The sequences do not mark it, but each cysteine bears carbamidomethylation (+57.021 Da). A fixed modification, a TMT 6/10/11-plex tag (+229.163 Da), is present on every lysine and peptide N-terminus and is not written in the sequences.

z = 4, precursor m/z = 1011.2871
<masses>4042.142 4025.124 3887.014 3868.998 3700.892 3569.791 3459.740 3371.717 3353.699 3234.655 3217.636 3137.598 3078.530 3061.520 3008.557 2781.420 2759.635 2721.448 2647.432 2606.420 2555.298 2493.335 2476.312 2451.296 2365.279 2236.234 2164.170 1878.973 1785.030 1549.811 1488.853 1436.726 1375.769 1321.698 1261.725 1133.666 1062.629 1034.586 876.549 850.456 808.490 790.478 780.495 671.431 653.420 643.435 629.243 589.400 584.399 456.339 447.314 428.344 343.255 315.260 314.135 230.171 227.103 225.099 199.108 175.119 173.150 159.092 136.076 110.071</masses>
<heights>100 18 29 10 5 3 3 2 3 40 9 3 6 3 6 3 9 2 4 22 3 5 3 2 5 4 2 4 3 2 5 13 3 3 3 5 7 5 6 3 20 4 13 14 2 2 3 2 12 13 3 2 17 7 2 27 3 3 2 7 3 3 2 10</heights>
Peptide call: LIQSHPESAEDLQEKCTELNQAWSSLGKR
Match confidence: 99%
Elemental formula: C166[13C]12H288N45[15N]3O56S
Calculated mass: 4041.1198 Da
Error: -0.1 ppm
Share of listed intensity explained: 80%
Backbone bonds with an ion: 21 of 28
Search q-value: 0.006
Source protein: Spectrin alpha chain, non-erythrocytic 1 (SPTAN1, Q13813)
Protein positions: 1299-1327
Species: Homo sapiens
Stretches of unproven order: S8-E10, C16-E18, S24-L26, G27-K28
Ion assignments: immonium H 110.071 | immonium W 159.092 | y1 175.119 | int PE-CO 199.108 | int SH 225.099 | int PE 227.103 | intact tag 230.171 | int PES 314.135 | a1 315.260 | b1 343.255 | a2 428.344 | b2 456.339 | b3 584.399 | y3 589.400 | int PESAED 629.243 | a4 643.435 | b4-H2O 653.420 | b4 671.431 | a5 780.495 | b5-H2O 790.478 | b5 808.490 | y6 876.549 | b7 1034.586 | y7 1062.629 | y8 1133.666 | y9 1261.725 | b10 1321.698 | y10 1375.769 | b11 1436.726 | y11 1488.853 | b12 1549.811 | y14 1878.973 | b15 2164.170 | y15 2236.234 | y16 2365.279 | y17-NH3 2476.312 | y17 2493.335 | y18 2606.420 | y19 2721.448 | b20 2781.420 | y22 3008.557 | y23 3137.598 | y24-NH3 3217.636 | y24 3234.655 | y25-H2O 3353.699 | y25 3371.717 | y27-NH3 3569.791 | parent 4042.142

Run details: Derived from Homo sapiens. Protein cleavage by trypsin. Instrument used: Q Exactive HF-X. Multiply charged fragments may be listed at their singly charged m/z, since the data were charge-deconvoluted.